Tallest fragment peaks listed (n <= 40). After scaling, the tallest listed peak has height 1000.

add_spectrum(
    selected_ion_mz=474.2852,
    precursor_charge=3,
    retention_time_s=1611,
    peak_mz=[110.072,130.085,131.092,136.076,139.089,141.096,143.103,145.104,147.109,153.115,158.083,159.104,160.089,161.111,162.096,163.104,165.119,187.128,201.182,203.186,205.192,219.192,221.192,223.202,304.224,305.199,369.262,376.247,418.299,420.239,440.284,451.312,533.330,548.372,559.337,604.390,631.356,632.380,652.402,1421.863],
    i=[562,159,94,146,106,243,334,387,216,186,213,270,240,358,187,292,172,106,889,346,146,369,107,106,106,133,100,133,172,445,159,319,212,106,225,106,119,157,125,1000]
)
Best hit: (+304.21)-DLVHSNK(+304.21)
How sure: high
Theoretical neutral mass: 1419.8295 Da | Error: +3.0 ppm | Explained intensity: 20% | From protein: Thyroid hormone receptor-associated protein 3 (THRAP3, Q9Y2W1) | Location: 596-602 | Species: Homo sapiens | Order not fixed by the main ion series: S5-N6
Identified fragments: y1 451.31; y3 652.40; b1 420.24; b2 533.33; b3 632.38; a3 604.39; immonium H 110.07

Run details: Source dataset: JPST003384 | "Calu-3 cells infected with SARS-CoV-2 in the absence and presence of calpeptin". Organism of origin: Homo sapiens. The study examines how the proteome of the human lung adenocarcinoma cell line Calu-3 changes on SARS-CoV-2 infection. Infection was done with and without calpeptin, a cysteine protease inhibitor that acts on the viral protease Mpro and on host cathepsin L and calpain. Each sample was fractionated, apparently by cation exchange, and the fractions were analysed by LC-MS/MS. Recorded for this sample: strain: Calu-3; material: cells. Proteolytic enzyme: trypsin. The measurements were made on TripleTOF 5600.